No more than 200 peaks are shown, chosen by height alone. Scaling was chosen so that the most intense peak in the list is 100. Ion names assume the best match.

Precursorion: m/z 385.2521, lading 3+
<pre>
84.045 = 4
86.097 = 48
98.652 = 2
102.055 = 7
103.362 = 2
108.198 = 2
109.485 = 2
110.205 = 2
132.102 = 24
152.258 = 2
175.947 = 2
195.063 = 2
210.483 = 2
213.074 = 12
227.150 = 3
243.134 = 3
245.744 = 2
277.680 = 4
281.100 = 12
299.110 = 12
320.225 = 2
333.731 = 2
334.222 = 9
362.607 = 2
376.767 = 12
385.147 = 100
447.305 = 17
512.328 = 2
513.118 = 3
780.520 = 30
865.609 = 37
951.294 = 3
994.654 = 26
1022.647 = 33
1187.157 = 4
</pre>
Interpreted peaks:
immonium E-H2O 84.045
immonium L/I 86.097
immonium E 102.055
y1 132.102
y2-H2O 243.134
b4(2+) 277.680
b5(2+) 334.222
b7(2+) 447.305
b6 780.520
a8 994.654
b8 1022.647
Proposed sequence: RIRQILIEL (firm)
Molecular formula: C52H96N16O13
Calculated monoisotopic mass: 1152.7343 Da
Precursor error: +0.2 ppm
Protein match: Integrator complex subunit 8 (INTS8, Q75QN2)
Organism: Homo sapiens
Residues the ladder does not order: R1-Q4

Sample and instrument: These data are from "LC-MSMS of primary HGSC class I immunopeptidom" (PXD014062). The origin of the sample is Homo sapiens. The sample: material: ovarian tumor tissue; clinical group: high-grade serous ovarian carcinoma; extract: MHC class I immunoprecipitated peptides (W6/32). These are peptides measured without any protease digest. MS used: Q Exactive HF.